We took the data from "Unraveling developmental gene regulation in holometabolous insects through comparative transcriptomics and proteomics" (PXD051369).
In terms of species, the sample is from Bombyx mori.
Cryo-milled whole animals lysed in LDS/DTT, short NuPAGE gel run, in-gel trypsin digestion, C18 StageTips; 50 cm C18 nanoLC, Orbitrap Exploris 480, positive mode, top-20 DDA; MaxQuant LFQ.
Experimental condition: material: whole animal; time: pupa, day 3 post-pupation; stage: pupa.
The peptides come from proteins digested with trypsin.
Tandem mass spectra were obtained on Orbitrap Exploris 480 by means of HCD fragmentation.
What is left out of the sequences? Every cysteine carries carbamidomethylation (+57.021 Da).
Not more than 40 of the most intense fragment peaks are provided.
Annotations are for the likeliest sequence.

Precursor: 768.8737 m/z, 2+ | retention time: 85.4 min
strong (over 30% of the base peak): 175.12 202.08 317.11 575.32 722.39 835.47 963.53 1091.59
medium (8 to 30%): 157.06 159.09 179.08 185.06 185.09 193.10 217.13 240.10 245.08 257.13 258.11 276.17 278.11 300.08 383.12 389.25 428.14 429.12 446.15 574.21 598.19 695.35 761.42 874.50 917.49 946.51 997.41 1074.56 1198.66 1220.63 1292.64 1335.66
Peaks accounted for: 159.09 is imm. W; 175.12 is y1; 185.09 is a2
Likeliest peptide: DPPQVDIWPQGER
Probability: 0.60
Not ruled out: QLQEESVARSM[+15.9949]SR 0.10
More than one peptide fits the precursor and some of the fragments.